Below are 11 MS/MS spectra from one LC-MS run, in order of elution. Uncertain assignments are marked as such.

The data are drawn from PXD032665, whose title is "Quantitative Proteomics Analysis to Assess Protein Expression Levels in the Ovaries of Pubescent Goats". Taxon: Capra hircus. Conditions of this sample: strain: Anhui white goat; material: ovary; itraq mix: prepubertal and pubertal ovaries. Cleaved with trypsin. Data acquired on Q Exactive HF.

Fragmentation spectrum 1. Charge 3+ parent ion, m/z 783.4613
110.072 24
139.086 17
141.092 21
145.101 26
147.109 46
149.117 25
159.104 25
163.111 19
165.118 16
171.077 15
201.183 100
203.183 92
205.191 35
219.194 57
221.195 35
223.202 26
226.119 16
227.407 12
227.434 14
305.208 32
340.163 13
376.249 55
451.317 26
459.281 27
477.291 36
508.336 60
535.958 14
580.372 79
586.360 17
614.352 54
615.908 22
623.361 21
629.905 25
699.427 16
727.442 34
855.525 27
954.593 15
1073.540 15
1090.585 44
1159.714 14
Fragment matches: y_1 at 451.317 | y_2 at 508.336 | y_3 at 623.361 | y_7 at 1090.585 | b_1 at 376.249 | b_2 at 477.291 | b_3 at 614.352 | b_4 at 727.442 | b_5++ at 580.372 | b_6++ at 629.905 | y_7-NH3 at 1073.540 | b_2-H2O at 459.281 | a_3 at 586.360 | internal PQ at 226.119 | internal PQN at 340.163 | immonium H at 110.072
Putative peptide: (+304.21)-ATHIK(+304.21)VPQNQN(+0.98)GK(+304.21), highly likely
Calculated mass: 2347.3740 Da
Share of listed intensity explained: 43%

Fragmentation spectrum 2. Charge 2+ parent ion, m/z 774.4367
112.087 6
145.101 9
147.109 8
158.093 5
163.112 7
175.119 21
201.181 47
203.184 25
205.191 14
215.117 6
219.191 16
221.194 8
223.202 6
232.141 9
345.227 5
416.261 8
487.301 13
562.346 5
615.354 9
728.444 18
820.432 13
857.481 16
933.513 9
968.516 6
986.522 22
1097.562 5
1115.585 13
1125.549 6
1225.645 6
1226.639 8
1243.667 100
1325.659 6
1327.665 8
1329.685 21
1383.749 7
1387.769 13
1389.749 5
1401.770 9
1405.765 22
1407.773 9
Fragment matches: y_1 at 175.119 | y_2 at 232.141 | y_3 at 345.227 | y_4 at 416.261 | y_5 at 487.301 | y_6 at 615.354 | y_7 at 728.444 | y_8 at 857.481 | y_9 at 986.522 | y_10 at 1115.585 | b_2 at 562.346 | b_4 at 820.432 | b_5 at 933.513 | y_1-NH3 at 158.093 | y_2-NH3 at 215.117 | y_9-H2O at 968.516 | y_10-H2O at 1097.562 | immonium R-NH3 at 112.087
Putative peptide: K(+304.21)EEELQAALGR, about even / (+304.21)-KEEELQAALGR, about even
Too few site-determining ions to place the modification firmly.

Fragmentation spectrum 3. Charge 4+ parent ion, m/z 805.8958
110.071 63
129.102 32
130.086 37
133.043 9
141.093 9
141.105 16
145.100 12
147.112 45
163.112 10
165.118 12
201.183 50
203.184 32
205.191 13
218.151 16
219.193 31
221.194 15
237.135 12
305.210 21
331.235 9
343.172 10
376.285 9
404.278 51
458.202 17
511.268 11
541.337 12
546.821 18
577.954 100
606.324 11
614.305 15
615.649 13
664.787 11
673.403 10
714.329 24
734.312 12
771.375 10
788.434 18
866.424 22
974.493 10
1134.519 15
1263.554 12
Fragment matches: y_7++ at 546.821 | b_2 at 237.135 | b_9++ at 714.329 | y_15-H2O++ at 974.493 | immonium H at 110.071 | immonium C(cam) at 133.043 | cleaved tag at 305.210
Putative peptide: VHK(+304.21)EC(+57.02)C(+57.02)HGDLLEC(+57.02)ADDRADLAK(+304.21), about even

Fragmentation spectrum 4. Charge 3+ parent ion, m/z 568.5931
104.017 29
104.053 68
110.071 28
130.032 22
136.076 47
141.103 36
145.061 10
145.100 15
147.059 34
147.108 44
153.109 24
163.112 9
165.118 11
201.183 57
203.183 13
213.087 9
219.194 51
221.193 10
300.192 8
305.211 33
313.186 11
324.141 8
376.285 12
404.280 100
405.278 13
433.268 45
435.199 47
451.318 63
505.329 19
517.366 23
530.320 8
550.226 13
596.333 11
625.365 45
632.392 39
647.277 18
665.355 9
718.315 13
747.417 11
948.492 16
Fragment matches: y_3 at 435.199 | y_4 at 550.226 | y_5 at 647.277 | y_5++ at 324.141 | y_6 at 718.315 | b_1 at 433.268 | b_2 at 596.333 | b_3-H2O at 665.355 | a_1 at 405.278 | immonium M at 104.053 | immonium Y at 136.076 | cleaved tag at 305.211
Putative peptide: (+304.21)-QYSMGDAPDYD(-18.01)R, highly likely
Calculated mass: 1702.7564 Da
Share of listed intensity explained: 30%

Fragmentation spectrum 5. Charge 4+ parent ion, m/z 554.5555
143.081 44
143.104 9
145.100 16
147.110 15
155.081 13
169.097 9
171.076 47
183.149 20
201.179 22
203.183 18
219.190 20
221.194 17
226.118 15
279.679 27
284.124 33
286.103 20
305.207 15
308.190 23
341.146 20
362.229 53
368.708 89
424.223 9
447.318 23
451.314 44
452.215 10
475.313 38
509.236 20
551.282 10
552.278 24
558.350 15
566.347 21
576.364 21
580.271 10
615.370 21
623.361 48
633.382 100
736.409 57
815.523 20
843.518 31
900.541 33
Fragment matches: y_1 at 451.314 | y_2 at 566.347 | y_3 at 623.361 | y_4 at 736.409 | y_4++ at 368.708 | b_1 at 362.229 | b_2 at 475.313 | b_3 at 576.364 | b_4 at 633.382 | b_6 at 843.518 | b_7 at 900.541 | y_6-NH3++ at 424.223 | b_3-H2O at 558.350 | b_4-H2O at 615.370 | a_2 at 447.318 | a_6 at 815.523 | internal GP(+15.99)-CO at 143.081 | internal GP at 155.081 | internal PA at 169.097 | internal GP(+15.99) at 171.076 | internal GPA at 226.118 | internal GP(+15.99)P(+15.99) at 284.124 | internal P(+15.99)GD at 286.103 | internal GP(+15.99)P(+15.99)G at 341.146 | internal P(+15.99)P(+15.99)GPAG at 509.236 | internal PIGP(+15.99)P(+15.99)G at 551.282
Putative peptide: (+304.21)-GLTGPIGP(+15.99)P(+15.99)GPAGAP(+15.99)GDK(+304.21), less likely / (+304.21)-GLTGPIGPP(+15.99)GP(+15.99)AGAP(+15.99)GDK(+304.21), less likely
Too few site-determining ions to place the modification firmly.

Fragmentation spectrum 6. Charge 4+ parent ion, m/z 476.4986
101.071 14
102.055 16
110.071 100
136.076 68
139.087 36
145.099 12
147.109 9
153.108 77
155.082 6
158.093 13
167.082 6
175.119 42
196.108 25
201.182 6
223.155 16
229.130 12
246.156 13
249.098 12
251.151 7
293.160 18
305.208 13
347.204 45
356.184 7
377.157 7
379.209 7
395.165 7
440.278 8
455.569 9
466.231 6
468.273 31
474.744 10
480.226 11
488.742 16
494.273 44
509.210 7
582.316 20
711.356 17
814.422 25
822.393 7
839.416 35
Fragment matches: y_1 at 175.119 | y_2 at 246.156 | y_3 at 347.204 | y_4 at 494.273 | y_8 at 814.422 | b_1 at 468.273 | b_2 at 582.316 | b_3 at 711.356 | b_4 at 839.416 | b_5++ at 488.742 | y_1-NH3 at 158.093 | y_2-NH3 at 229.130 | b_4-NH3 at 822.393 | b_5-NH3++ at 480.226 | a_1 at 440.278 | internal S(-18.01)P-CO at 139.087 | internal PG at 155.082 | internal S(-18.01)P at 167.082 | internal HI-CO at 223.155 | internal HI at 251.151 | internal EQH-H2O at 377.157 | internal QHI at 379.209 | internal EQH at 395.165 | internal NEQH at 509.210 | immonium Q at 101.071 | immonium E at 102.055 | immonium H at 110.071 | immonium Y at 136.076
Putative peptide: (+304.21)-YNEQHIPGS(-18.01)PFTAR, more likely than not

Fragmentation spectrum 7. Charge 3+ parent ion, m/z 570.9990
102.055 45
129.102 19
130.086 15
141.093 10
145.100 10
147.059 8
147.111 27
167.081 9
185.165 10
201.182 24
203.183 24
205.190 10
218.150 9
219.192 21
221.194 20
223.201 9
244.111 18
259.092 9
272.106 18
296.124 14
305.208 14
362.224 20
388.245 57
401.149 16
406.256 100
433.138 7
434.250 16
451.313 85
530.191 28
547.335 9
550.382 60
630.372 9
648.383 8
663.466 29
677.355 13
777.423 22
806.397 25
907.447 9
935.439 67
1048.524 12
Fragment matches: y_1 at 451.313 | y_2 at 550.382 | y_3 at 663.466 | b_1 at 406.256 | b_3 at 677.355 | b_4 at 806.397 | b_5 at 935.439 | b_6 at 1048.524 | a_5 at 907.447 | internal PC(+71.04)-CO at 244.111 | internal EE at 259.092 | internal PC(+71.04) at 272.106 | internal PC(+71.04)E at 401.149 | internal C(+71.04)EE at 433.138 | internal PC(+71.04)EE at 530.191 | immonium E at 102.055 | cleaved tag at 305.208
Putative peptide: (+304.21)-TPC(+71.04)EEILVK(+304.21), more likely than not

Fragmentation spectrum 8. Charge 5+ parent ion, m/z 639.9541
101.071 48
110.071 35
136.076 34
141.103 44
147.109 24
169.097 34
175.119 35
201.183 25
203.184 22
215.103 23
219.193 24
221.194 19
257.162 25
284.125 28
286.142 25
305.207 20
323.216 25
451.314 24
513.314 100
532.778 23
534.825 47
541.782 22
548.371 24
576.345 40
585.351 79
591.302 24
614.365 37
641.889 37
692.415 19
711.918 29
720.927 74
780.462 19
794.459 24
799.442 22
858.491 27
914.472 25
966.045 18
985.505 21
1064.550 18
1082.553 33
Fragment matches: y_1 at 175.119 | y_4 at 513.314 | y_4++ at 257.162 | y_5 at 614.365 | y_7 at 799.442 | y_8 at 914.472 | y_9 at 985.505 | y_10 at 1082.553 | y_10++ at 541.782 | y_20++ at 1064.550 | b_4++ at 534.825 | b_5++ at 585.351 | b_6++ at 641.889 | b_7++ at 692.415 | b_8++ at 720.927 | b_9++ at 794.459 | b_10++ at 858.491 | y_10-H2O++ at 532.778 | b_5-H2O++ at 576.345 | b_8-H2O++ at 711.918 | internal PA-CO at 141.103 | internal PA at 169.097 | internal VD at 215.103 | internal PAN(+0.98) at 284.125 | internal VDA at 286.142 | immonium Q at 101.071
Putative peptide: (+304.21)-TK(+304.21)TETITGFQVDAIPAN(+0.98)GQTPIQR, almost certain
Calculated mass: 3194.7397 Da
Share of listed intensity explained: 74%

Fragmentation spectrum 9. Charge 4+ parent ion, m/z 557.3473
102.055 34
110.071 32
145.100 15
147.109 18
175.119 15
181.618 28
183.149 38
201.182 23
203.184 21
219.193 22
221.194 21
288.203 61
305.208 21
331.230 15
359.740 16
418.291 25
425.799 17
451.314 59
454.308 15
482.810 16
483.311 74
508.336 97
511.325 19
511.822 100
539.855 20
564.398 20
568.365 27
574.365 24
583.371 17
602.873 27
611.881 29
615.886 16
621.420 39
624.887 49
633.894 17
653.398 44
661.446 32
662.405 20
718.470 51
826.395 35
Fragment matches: y_1 at 451.314 | y_2 at 564.398 | y_3 at 661.446 | y_3++ at 331.230 | b_1 at 418.291 | b_2++ at 425.799 | b_3++ at 483.311 | b_4++ at 539.855 | b_5++ at 583.371 | b_6++ at 633.894 | b_5-H2O++ at 574.365 | b_6-H2O++ at 624.887 | cleaved tag at 305.208
Putative peptide: (+304.21)-LK(+304.21)DISTLE(+57.02)PLK(+304.21), less likely / (+304.21)-IK(+304.21)D(+57.02)LSTIEPLK(+304.21), less likely / (+304.21)-IK(+304.21)DLSTIE(+57.02)PLK(+304.21), less likely

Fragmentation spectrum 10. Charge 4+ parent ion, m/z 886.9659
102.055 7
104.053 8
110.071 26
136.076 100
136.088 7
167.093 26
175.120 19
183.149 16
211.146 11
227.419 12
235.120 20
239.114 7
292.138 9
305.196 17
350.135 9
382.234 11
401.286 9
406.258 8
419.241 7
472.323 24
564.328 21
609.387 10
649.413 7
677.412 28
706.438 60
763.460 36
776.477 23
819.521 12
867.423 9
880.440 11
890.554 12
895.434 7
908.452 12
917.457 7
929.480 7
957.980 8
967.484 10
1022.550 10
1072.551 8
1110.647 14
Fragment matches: none made
Putative peptide: unknown

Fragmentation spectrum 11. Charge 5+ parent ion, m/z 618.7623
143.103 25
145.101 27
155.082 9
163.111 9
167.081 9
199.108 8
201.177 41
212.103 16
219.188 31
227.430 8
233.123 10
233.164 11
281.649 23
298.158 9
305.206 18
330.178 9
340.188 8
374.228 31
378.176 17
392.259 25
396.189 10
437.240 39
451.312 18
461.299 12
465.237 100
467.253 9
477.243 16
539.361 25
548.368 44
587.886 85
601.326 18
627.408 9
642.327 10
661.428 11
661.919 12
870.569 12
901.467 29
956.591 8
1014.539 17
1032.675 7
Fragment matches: y_1 at 451.312 | y_2 at 548.368 | y_4++ at 539.361 | y_5++ at 587.886 | y_5+++ at 392.259 | y_6++ at 661.428 | b_1 at 465.237 | a_1 at 437.240 | internal GGP at 212.103 | internal PPK(+304.21) at 627.408
Putative peptide: (+304.21)-C(+57.02)PPPELLGGPSVFIFPPK(+304.21)PK(+304.21), highly likely
Calculated mass: 3088.7915 Da
Share of listed intensity explained: 44%